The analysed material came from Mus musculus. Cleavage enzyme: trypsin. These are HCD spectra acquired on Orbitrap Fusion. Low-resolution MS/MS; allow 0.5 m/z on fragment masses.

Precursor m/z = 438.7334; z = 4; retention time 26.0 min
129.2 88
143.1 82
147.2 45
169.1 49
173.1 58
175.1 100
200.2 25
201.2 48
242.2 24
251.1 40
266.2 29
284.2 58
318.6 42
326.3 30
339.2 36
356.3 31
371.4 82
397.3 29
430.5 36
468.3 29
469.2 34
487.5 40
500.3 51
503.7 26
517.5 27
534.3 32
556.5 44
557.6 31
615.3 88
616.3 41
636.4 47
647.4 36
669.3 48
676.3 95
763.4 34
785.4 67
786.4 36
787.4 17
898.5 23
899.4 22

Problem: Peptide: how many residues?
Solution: The peptide has 16 residues.

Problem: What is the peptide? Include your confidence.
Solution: QVKESNPALGIDCLHK, confident

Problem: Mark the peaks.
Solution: y1 +K at 147.2; y2 +H at 284.2; y3 +L at 397.3; y4 +C at 500.3; y5 +D at 615.3; y7 +GI at 785.4; y8 +L at 898.5; y14++ at 763.4; y2-H2O at 266.2; b4-NH3 at 468.3; a2 at 200.2; b3 or y10+++ at 356.3; b6-NH3 or b13-H2O++ at 669.3; y5 iso1 at 616.3; y7 iso1 at 786.4

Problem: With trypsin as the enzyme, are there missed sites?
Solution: Yes, 1; the enzyme did not cut after K3.